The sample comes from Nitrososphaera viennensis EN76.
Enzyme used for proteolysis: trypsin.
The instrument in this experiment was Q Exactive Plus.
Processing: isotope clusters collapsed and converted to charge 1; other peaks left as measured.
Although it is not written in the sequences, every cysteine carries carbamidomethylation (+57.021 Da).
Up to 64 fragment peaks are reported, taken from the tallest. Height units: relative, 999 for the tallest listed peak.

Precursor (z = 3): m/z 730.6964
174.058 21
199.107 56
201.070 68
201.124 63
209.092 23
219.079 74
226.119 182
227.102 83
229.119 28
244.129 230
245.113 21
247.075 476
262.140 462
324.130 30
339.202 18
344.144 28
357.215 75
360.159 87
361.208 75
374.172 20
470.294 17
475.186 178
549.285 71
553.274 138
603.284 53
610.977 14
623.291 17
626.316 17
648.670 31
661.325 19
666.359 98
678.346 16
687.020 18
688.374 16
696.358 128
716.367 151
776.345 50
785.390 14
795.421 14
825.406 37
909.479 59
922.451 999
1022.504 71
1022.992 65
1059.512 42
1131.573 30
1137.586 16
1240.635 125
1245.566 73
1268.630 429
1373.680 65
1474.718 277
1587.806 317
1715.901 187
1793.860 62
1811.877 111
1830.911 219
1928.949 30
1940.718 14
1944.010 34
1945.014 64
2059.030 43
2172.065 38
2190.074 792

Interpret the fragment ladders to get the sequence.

The precursor ion at m/z 730.6964 carries charge 3+, so its neutral mass is 2189.067 Da.

With water plus a proton (19.018) as the starting point, the y ladder from the C-terminus reads:
y2 262.140: +243.122 = a gap that could be D + K, or R + S
y3 361.208: +99.068 = V
y5 549.285: +188.077 = a gap that could be G + M, or S + T
y6 696.358: +147.073 = F
y7 825.406: +129.048 = E
y8 922.451: +97.045 = P
y9 1059.512: +137.061 = H
y11 1245.566: +186.054 = a gap that could be A + D, or E + G
y12 1373.680: +128.114 = K
y13 1474.718: +101.038 = T
y14 1587.806: +113.088 = L/I
y15 1715.901: +128.095 = K
y16 1830.911: +115.010 = D
y17 1944.010: +113.099 = L/I
y18 2059.030: +115.020 = D
Last y -> MH+ (whole peptide): 131.04 = M

b ladder, starting at 1.007 for a proton, read from the N-terminus:
b2 247.075: +246.068 = a gap that could be D + M
b3 360.159: +113.084 = L/I
b4 475.186: +115.027 = D
b5 603.284: +128.098 = K
b6 716.367: +113.083 = L/I
b ion 1131.573: +415.206 = a gap (residues unknown)
b ion 1268.630: +137.057 = H
b ion 1928.949: +660.319 = a gap (residues unknown)
MH+ minus water minus the last b ion: 243.12 = a gap that could be D + K, or G + W, or R + S

So far the sequence reads MDLDKLTK<gap 186.054>HPEF<gap 188.077>V<gap 243.122>, with masses in place of the unread parts. Each L may be isoleucine.

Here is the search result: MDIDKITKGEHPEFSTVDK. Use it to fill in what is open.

Gap 186.054 -> GE (186.064)
Gap 188.077 -> ST (188.080)
Gap 243.122 -> DK (243.122)
The peptide's calculated mass is 2189.067 Da.

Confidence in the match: firm
Fragment ions:
922.451: y8
2190.074: parent
247.075: b2
262.140: y2
1268.630: b11
1587.806: y14
1474.718: y13
244.129: y2-H2O
1830.911: y16
1715.901: y15
475.186: b4
716.367: b6
696.358: y6
1240.635: a11
1811.877: b16-H2O
360.159: b3
227.102: internal-PE
361.208: y3
357.215: internal-IDK
219.079: a2
1245.566: y11
549.285: y5
1373.680: y12
1945.014: y17 iso1
201.124: internal-TV
199.107: internal-PE-CO
603.284: b5
2059.030: y18
1059.512: y9
825.406: y7
1944.010: y17
648.670: y17+++
1131.573: b10
324.130: internal-GEH
1928.949: b17
344.144: internal-DID
229.119: internal-DI
209.092: internal-PE-H2O
245.113: y2-NH3
374.172: internal-PEF
687.020: y18+++
623.291: y11++
470.294: internal-IDKI
678.346: y6-H2O
688.374: a6
610.977: y16+++